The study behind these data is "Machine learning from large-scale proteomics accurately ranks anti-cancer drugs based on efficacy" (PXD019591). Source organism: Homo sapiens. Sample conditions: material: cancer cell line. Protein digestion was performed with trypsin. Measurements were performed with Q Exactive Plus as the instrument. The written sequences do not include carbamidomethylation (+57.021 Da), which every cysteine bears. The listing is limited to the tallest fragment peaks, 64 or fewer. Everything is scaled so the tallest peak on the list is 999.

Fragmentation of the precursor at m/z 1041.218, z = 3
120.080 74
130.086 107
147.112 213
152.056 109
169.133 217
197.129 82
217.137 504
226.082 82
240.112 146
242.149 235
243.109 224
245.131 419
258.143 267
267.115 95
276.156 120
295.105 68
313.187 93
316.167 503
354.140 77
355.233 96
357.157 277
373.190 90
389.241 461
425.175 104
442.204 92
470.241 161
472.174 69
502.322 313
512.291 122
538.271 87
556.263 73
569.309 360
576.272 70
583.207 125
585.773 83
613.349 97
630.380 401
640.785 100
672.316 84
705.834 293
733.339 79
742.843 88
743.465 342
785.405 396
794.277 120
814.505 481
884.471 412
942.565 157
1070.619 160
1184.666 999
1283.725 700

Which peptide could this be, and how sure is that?
MLAPVCLVENNNEQLLVNQQAIQILEK [firm]

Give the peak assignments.
130.086 → y1-NH3
147.112 → y1
169.133 → int PV-CO
197.129 → int PV
217.137 → a2
242.149 → int QL
243.109 → int NQ
245.131 → b2
258.143 → y2-H2O
276.156 → y2
313.187 → int QAI
316.167 → b3
355.233 → int QLL
357.157 → int PVC
373.190 → int VCL
389.241 → y3
442.204 → int NQQA
470.241 → int PVCL
502.322 → y4
512.291 → b5
569.309 → int PVCLV
613.349 → y5-NH3
630.380 → y5
672.316 → b6
743.465 → y6
785.405 → b7
814.505 → y7
884.471 → b8
942.565 → y8
1070.619 → y9
1184.666 → y10
1283.725 → y11

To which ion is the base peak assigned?
Identity of m/z 1184.666: y10 - the last 10 residues (NQQAIQILEK), charge 1+.

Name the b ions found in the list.
b2, b3, b5, b6, b7 and b8.